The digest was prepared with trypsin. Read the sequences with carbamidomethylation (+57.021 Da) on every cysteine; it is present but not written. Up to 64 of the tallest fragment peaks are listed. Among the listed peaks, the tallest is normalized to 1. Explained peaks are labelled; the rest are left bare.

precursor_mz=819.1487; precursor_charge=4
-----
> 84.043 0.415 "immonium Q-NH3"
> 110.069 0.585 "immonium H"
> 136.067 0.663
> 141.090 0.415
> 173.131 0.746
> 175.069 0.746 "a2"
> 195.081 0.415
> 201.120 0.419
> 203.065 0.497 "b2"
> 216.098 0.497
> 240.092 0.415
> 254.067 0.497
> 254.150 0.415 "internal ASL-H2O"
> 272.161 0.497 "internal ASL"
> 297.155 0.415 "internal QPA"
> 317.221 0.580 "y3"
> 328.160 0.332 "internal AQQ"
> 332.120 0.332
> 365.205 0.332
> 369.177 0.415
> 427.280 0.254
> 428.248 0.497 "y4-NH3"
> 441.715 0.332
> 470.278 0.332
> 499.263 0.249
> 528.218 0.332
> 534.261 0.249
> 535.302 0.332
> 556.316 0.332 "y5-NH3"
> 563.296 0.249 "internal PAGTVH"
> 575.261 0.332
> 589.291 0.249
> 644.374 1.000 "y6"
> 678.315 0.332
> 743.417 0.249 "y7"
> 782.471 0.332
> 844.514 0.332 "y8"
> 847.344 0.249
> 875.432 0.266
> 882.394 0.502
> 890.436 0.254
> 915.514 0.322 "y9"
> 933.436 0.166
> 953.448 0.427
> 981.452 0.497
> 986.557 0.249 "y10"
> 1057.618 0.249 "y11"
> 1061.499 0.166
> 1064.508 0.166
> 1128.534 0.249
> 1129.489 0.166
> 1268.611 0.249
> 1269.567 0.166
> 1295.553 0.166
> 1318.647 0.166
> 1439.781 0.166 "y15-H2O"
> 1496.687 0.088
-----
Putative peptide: DSSQPAGTVHDM(+15.99)GVFASLDDAVAAATVAQQGLK, probability 90%
Modifications: oxidation on M12 | Formula: C138H221N39O51S | Monoisotopic mass: 3272.5619 Da | Mass error: +1.1 ppm | Matched intensity: 40% | Bond coverage: 8 of 32 | Residues whose order the peaks leave open: D1-S2, S3-V22, A28-Q30, G31-K33